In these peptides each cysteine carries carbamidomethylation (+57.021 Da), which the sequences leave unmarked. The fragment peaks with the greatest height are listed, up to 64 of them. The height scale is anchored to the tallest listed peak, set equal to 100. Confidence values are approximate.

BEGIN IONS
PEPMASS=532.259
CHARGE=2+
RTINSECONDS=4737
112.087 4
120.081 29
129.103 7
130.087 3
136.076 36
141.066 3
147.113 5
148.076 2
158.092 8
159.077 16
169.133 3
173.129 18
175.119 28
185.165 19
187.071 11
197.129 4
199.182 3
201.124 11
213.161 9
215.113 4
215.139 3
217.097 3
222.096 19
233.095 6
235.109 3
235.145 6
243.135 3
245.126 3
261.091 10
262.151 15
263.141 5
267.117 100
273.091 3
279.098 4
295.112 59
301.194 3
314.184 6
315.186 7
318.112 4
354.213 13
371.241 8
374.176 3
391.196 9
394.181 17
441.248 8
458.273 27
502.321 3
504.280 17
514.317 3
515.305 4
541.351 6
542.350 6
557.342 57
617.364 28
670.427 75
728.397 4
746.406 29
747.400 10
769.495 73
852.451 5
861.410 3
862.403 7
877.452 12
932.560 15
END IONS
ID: DAMELLESR (99%)
Chemical formula: C43H74N12O17S
Calculated monoisotopic mass: 1062.5016 Da
Share of listed intensity explained: 20%
Bonds covered: 7 of 8
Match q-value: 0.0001
Taxon: Bombyx mori
Residues whose order the peaks leave open: D1-A2
Fragment matches: 175.119 = y_1+ | 262.151 = y_2+ | 391.196 = y_3+ | 504.280 = y_4+ | 617.364 = y_5+ | 746.406 = y_6+ | 877.452 = y_7+ | 187.071 = b_2+ | 318.112 = b_3+ | 158.092 = y_1-NH3+ | 245.126 = y_2-NH3+ | 728.397 = y_6-H2O+ | 159.077 = a_2+ | 112.087 = R-NH3 immonium

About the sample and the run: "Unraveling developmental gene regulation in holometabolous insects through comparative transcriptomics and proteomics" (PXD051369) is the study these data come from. Sample origin: Bombyx mori. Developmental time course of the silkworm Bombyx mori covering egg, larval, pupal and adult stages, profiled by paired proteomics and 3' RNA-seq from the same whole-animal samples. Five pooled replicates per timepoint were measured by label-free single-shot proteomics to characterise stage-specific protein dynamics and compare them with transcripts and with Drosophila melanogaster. The sample: material: whole animal; time: pupa, day 3 post-pupation; stage: pupa. The proteins were cleaved with trypsin. Fragmentation: HCD; instrument: Orbitrap Exploris 480.